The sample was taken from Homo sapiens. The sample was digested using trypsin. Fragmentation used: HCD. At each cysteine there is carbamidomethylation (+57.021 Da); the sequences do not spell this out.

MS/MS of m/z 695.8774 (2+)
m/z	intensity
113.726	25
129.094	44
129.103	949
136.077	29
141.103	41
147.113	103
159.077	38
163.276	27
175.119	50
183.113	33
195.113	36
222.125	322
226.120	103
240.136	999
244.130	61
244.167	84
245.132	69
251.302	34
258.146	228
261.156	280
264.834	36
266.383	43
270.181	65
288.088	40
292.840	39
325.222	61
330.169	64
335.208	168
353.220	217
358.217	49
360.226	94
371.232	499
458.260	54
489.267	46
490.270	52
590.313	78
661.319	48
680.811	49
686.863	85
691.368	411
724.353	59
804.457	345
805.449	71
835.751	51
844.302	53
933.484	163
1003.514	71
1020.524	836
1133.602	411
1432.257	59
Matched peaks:
  147.113 y1
  261.156 y2
  360.226 y3
  489.267 y4
  590.313 y5
  691.368 y6
  804.457 y7
  933.484 y8
  1020.524 y9
  1133.602 y10
  258.146 b2
  371.232 b3
  458.260 b4
  129.103 y1-H2O
  244.130 y2-NH3
  1003.514 y9-NH3
  240.136 b2-H2O
  353.220 b3-H2O
  686.863 p-H2O++
  330.169 internal ISE
Call: [+42.0106]-SKISELTTEVNK, probability 99%
Mods: acetylation on the N-terminus
Calculated monoisotopic mass: 1389.7351 Da
Share of listed intensity explained: 76%